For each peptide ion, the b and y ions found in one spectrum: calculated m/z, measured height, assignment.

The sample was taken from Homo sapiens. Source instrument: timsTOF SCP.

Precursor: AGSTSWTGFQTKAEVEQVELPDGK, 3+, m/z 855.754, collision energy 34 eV
1081.542 (999) = y19++
904.926 (820) = b17++
776.376 (803) = b15++
443.237 (779) = y8++
937.978 (757) = y17++
416.214 (733) = y4
840.897 (733) = b16++
662.320 (722) = b13++
1023.453 (681) = b10
726.841 (670) = b14++
721.380 (612) = y13++
1075.524 (583) = b20++
771.904 (572) = y14++
748.326 (554) = b8
757.409 (508) = y7
691.305 (502) = b7
1125.058 (479) = y20++
404.178 (450) = b5
988.502 (445) = y18++
626.801 (439) = b12++
885.468 (439) = y8
529.298 (381) = y5
590.257 (375) = b6
317.146 (323) = b4
954.460 (318) = b18++
658.341 (312) = y6
1014.510 (289) = y9
895.394 (260) = b9
1018.982 (52) = b19++

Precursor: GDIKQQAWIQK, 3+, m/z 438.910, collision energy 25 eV
515.296 (999) = y8++
542.293 (999) = b5
275.171 (898) = y2
629.351 (876) = y10++
901.489 (782) = y7
574.335 (659) = y4
571.838 (608) = y9++
388.255 (558) = y3
645.372 (536) = y5
741.389 (413) = b7
927.468 (348) = b8
670.352 (340) = b6
773.430 (333) = y6

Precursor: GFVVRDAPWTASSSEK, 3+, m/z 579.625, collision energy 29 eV
745.399 (999) = b7
709.336 (755) = y7
355.172 (656) = y7++
514.769 (597) = b9++
795.881 (556) = b15++
608.289 (538) = y6
496.738 (529) = y9++
717.355 (515) = y13++
363.187 (484) = y3
559.335 (484) = b5
421.730 (461) = b8++
565.293 (457) = b10++
667.820 (452) = y12++
537.251 (443) = y5
644.328 (430) = b12++
674.362 (375) = b6
992.468 (366) = y9
304.166 (307) = b3
895.416 (303) = y8
766.889 (298) = y14++
842.452 (285) = b8
450.219 (253) = y4
1028.531 (190) = b9

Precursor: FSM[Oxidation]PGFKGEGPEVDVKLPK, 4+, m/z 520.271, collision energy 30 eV
350.224 (999) = y6++
244.166 (769) = y2
848.967 (741) = y16++
357.250 (657) = y3
382.143 (443) = b3
541.316 (432) = y10++
485.345 (331) = y4
235.108 (326) = b2
690.319 (275) = b13++
798.508 (208) = y7
527.737 (135) = b10++

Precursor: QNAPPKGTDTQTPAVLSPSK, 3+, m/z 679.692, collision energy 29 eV
899.520 (999) = y9
505.749 (837) = b10++
399.740 (772) = y8++
569.778 (759) = b11++
331.198 (688) = y3
531.314 (545) = y5
314.146 (415) = b3
798.472 (305) = y8
630.382 (234) = y6

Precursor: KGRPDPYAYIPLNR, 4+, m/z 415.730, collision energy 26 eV
554.305 (999) = b5
524.764 (945) = b9++
326.182 (898) = b6++
651.357 (891) = b6
407.714 (817) = b7++
443.233 (770) = b8++
402.246 (749) = y3
499.299 (709) = y4
814.421 (709) = b7
885.458 (661) = b8
289.162 (452) = y2
342.225 (263) = b3

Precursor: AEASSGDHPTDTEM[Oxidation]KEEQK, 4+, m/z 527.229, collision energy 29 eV
676.306 (999) = y11++
661.352 (875) = y5
404.697 (642) = y6++
577.256 (595) = y9++
1038.477 (576) = y8
275.171 (495) = y2
272.124 (414) = b3
1254.552 (376) = y10
404.214 (323) = y3
533.257 (290) = y4
874.376 (290) = y15++
744.835 (262) = y12++
808.387 (247) = y6

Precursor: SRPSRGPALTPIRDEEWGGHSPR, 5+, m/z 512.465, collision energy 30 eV
359.204 (999) = y3
553.284 (888) = y5
768.371 (852) = y13++
248.635 (806) = y4++
496.263 (737) = y4
461.764 (534) = b9++
584.326 (511) = b5
925.427 (502) = y8
512.288 (493) = b10++
818.895 (437) = y14++
738.401 (433) = b7
641.348 (419) = b6
277.146 (414) = y5++
272.172 (400) = y2
341.193 (378) = b3
405.222 (373) = b8++
809.438 (364) = b8
910.956 (364) = y16++
610.306 (359) = y6
796.385 (313) = y7
1054.470 (290) = y9
585.252 (258) = y10++

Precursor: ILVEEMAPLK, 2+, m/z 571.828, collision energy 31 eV
584.329 (999) = b5
357.250 (955) = y3
559.327 (812) = y5
817.412 (768) = y7
688.370 (615) = y6
916.481 (505) = y8

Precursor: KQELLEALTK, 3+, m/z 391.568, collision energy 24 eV
561.324 (999) = y5
499.287 (986) = b4
432.282 (812) = y4
361.245 (666) = y3
386.203 (562) = b3
248.160 (541) = y2
741.414 (258) = b6
812.451 (258) = b7
787.492 (221) = y7
674.408 (187) = y6
612.372 (162) = b5

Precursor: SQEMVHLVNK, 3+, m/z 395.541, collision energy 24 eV
420.742 (999) = y7++
355.221 (924) = y6++
305.687 (891) = y5++
360.224 (849) = y3
261.156 (674) = y2
709.436 (633) = y6
473.308 (558) = y4
485.263 (516) = y8++
825.392 (466) = b7
840.476 (425) = y7
610.367 (375) = y5

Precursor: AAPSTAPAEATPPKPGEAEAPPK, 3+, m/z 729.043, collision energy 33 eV
741.378 (999) = y7
341.218 (891) = y3
929.981 (775) = y19++
609.330 (736) = y12++
879.457 (681) = y18++
895.452 (558) = y9
973.497 (550) = y20++
843.938 (534) = y17++
327.166 (527) = b4
499.251 (472) = b6
796.384 (349) = b9